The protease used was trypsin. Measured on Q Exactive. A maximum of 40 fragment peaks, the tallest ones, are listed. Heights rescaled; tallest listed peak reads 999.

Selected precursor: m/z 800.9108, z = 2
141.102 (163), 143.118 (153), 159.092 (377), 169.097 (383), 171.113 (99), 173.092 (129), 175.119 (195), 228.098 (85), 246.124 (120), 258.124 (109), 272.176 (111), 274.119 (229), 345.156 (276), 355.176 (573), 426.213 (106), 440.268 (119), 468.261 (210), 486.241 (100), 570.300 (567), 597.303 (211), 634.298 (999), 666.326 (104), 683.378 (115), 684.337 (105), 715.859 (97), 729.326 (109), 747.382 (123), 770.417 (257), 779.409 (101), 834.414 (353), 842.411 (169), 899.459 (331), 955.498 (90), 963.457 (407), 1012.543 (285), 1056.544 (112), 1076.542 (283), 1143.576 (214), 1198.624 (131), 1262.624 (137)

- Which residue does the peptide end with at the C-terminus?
  It is arginine (R).

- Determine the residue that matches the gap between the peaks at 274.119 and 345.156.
  The step is 71.037; alanine (A) has residue mass 71.037 and matches it.

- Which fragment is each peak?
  {"immonium W": 159.092, "y1": 175.119, "a2": 246.124, "b2": 274.119, "b3": 345.156, "y4": 486.241, "y6": 729.326, "y7": 842.411, "y8": 955.498, "y9": 1056.544, "y10": 1143.576}

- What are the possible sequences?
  {"SWALSTLLQDSSHR": 0.99}
Probable co-eluting peptide: AVPAWLESIPSQM(ox)R (2+, m/z 800.91): b2 171.113, y5 634.298, y6 747.382, y7 834.414, y8 963.457, y9 1076.542, y10 1262.624